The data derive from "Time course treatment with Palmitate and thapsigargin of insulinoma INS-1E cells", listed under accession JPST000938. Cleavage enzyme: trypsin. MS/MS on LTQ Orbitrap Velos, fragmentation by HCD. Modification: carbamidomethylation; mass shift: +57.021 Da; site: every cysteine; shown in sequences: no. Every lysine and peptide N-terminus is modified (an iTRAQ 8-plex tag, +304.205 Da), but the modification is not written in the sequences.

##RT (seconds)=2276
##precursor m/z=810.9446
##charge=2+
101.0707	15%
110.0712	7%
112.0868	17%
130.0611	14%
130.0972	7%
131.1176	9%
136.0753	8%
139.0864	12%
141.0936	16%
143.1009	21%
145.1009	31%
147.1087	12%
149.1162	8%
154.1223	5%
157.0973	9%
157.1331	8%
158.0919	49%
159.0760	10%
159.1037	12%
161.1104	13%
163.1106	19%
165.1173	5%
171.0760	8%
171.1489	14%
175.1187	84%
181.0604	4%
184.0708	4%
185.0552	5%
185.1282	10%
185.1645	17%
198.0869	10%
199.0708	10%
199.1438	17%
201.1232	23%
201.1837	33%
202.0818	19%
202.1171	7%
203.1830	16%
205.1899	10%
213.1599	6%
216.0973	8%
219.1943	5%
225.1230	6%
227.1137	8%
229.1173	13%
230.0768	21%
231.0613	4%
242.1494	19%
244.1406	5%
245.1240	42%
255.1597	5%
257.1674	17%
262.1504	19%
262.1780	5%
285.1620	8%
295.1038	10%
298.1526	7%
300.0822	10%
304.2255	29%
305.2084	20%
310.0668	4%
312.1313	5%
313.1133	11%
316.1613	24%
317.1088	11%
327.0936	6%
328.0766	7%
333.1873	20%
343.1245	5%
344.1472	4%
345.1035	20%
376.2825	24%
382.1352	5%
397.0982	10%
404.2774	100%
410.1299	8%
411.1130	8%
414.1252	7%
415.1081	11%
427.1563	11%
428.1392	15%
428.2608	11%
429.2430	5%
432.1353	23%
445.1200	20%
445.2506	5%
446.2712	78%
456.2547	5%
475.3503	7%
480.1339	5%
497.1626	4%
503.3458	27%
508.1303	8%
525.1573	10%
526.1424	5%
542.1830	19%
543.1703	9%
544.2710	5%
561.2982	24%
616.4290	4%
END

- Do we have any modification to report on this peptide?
  Nope.

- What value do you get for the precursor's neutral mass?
  1619.875 Da, which is the difference m/z − 1.00728 multiplied by 2.

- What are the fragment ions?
  404.28 (b1); 175.12 (y1); 446.27 (y4); 158.09 (y1-NH3); 245.12 (y2-NH3); 503.35 (b2); 561.30 (y5); 316.16 (y3-NH3); 376.28 (a1); 432.14 (internal-SNDD); 345.10 (internal-NDD); 305.21 (whole tag); 333.19 (y3); 262.15 (y2); 112.09 (imm(R-NH3)); 101.07 (imm(Q)); 317.11 (internal-SND); 428.26 (y4-H2O); 475.35 (a2); 244.14 (y2-H2O); 544.27 (y5-NH3); 429.24 (y4-NH3); 616.43 (b3); 344.15 (internal-DDI)

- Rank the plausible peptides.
  VVIQSNDDIASR
Estimated probability: 0.99

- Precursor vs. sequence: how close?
  Error -2.4 ppm vs. calculated m/z 810.9466.

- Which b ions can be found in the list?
  b1, b2 and b3.

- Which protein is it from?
  ubiquitinyl hydrolase 1 (Usp9x, A0A0G2K2C7, Rattus norvegicus), residues 782 to 793.